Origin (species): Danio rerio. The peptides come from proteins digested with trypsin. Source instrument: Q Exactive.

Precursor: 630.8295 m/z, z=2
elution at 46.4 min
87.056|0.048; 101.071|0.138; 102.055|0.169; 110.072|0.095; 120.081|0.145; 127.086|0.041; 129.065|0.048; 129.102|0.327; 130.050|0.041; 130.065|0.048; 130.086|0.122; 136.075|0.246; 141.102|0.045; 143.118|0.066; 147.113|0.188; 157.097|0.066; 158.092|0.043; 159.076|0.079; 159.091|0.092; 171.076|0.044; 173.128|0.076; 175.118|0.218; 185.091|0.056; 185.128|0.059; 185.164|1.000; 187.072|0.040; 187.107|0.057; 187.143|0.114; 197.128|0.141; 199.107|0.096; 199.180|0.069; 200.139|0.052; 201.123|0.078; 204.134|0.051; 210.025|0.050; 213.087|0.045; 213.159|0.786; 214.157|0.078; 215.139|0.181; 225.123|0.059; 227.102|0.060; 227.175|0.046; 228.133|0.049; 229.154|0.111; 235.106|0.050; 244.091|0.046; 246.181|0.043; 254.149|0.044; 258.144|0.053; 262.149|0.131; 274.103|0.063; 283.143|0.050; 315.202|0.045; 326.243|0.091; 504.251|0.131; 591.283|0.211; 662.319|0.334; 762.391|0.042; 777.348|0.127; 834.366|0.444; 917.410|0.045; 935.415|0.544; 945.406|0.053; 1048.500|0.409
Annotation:
y(1)	175.118
y(6)	504.251
y(7)	591.283
y(8)	662.319
y(9)	777.348
y(10)	834.366
y(11)	935.415
y(12)	1048.500
b(2)	213.159
b(3)	326.243
y(1)-NH3	158.092
y(11)-H2O	917.410
a(2)	185.164
internal GA-CO	101.071
internal GA	129.065
internal TG	159.076
internal DA	187.072
internal LT-CO	187.143
internal LT-H2O	197.128
internal IL-CO	199.180
internal LT	215.139
internal IL	227.175
internal GDA	244.091
internal TGD	274.103
Possible sequences:
  VILTGDASGGSGAR [99%]
Modified residues: none
Error: -2.0 ppm
Matched intensity: 62%
Bond coverage: 8 of 13
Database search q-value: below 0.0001
Precursor neutral mass: 1259.644 Da
Order not fixed by the main ion series: V1-I2, G9-A13